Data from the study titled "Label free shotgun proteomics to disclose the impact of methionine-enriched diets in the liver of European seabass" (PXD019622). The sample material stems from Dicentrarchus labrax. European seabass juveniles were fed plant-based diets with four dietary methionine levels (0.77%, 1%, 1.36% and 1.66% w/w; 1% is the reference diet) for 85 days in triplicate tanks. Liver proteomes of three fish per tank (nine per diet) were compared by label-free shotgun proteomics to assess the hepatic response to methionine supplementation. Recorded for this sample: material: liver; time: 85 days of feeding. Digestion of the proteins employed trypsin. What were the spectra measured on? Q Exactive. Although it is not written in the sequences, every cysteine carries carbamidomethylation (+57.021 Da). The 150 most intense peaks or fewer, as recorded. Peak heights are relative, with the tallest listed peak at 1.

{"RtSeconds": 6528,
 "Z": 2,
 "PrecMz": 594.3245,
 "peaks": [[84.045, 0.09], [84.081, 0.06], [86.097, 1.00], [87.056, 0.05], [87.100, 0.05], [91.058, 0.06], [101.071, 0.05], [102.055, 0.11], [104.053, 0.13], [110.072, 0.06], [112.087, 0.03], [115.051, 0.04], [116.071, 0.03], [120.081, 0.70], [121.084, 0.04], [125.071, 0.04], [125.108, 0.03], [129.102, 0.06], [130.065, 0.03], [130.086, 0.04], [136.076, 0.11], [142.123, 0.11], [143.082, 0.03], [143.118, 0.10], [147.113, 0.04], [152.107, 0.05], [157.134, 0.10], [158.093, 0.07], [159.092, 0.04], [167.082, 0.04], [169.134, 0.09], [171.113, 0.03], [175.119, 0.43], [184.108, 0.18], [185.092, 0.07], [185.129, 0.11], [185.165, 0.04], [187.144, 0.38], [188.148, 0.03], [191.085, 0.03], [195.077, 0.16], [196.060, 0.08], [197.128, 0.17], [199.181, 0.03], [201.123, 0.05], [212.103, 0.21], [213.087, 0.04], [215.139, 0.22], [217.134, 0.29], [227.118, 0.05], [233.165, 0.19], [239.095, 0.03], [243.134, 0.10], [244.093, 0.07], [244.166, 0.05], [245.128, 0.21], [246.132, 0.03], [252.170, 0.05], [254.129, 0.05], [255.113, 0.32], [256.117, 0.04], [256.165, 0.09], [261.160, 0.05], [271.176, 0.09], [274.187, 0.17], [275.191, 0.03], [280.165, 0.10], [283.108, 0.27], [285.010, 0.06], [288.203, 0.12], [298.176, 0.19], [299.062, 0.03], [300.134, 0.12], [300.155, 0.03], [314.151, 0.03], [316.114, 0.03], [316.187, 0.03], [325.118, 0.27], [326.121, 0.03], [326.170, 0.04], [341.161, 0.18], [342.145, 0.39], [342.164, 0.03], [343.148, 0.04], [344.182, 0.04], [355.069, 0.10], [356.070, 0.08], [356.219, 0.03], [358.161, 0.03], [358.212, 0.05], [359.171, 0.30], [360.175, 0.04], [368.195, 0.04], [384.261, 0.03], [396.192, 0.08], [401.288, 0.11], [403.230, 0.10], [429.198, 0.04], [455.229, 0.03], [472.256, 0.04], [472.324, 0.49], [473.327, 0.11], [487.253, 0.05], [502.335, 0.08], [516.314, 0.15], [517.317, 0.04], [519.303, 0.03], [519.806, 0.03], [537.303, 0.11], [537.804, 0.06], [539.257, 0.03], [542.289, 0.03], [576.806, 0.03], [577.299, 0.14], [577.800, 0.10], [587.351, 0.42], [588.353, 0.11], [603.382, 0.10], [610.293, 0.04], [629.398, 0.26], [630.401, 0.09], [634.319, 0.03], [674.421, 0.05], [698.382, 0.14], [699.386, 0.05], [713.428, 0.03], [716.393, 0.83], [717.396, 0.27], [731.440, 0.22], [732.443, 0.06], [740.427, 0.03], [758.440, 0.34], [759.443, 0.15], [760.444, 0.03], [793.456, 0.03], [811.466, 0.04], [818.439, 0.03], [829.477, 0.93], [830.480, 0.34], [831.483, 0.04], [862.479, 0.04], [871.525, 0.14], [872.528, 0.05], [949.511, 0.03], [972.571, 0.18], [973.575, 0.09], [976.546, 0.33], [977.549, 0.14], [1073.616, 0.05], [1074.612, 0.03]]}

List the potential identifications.
NPFLEDALLR, 99%

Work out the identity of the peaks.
[(84.045, "imm. E-H2O"), (86.097, "imm. L/I"), (87.056, "a1+"), (87.100, "imm. L/I 13C"), (102.055, "imm. E"), (112.087, "imm. R-NH3"), (120.081, "imm. F"), (121.084, "imm. F 13C"), (157.134, "int(AL-CO)"), (158.093, "y1-NH3+"), (175.119, "y1+"), (184.108, "a2+"), (185.129, "int(AL)"), (195.077, "b2-NH3+"), (212.103, "b2+"), (215.139, "int(LE-CO)"), (217.134, "int(PF-CO)"), (233.165, "int(FL-CO)"), (243.134, "int(LE)"), (245.128, "int(PF)"), (246.132, "int(PF) 13C"), (261.160, "int(FL)"), (271.176, "y2-NH3+"), (288.203, "y2+"), (300.155, "int(DAL)"), (316.114, "int(EDA)"), (341.161, "b3-H2O+"), (342.145, "b3-NH3+"), (342.164, "b3-H2O+ 13C"), (343.148, "b3-NH3+ 13C"), (358.161, "int(LED)"), (358.212, "int(PFL)"), (359.171, "b3+"), (360.175, "b3+ 13C"), (384.261, "y3-NH3+"), (401.288, "y3+"), (429.198, "int(LEDA)"), (455.229, "b4-NH3+"), (472.256, "b4+"), (472.324, "y4+"), (473.327, "y4+ 13C"), (487.253, "int(PFLE)"), (537.303, "y9++"), (537.804, "y9++ 13C"), (587.351, "y5+"), (588.353, "y5+ 13C"), (698.382, "y6-H2O+"), (699.386, "y6-H2O+ 13C"), (716.393, "y6+"), (717.396, "y6+ 13C"), (811.466, "y7-H2O+"), (829.477, "y7+"), (830.480, "y7+ 13C"), (831.483, "y7+ 13C2"), (976.546, "y8+"), (977.549, "y8+ 13C")]

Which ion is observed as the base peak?
The m/z 86.097 peak is imm. L/I, meaning the immonium ion of leucine or isoleucine.

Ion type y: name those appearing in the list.
y1, y2, y3, y4, y5, y6, y7, y8 and y9.

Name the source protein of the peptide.
Acyl-CoA dehydrogenase family member 11 (A0A8C4HCT3), residues 67 to 76; number of other genes with the same peptide: 2.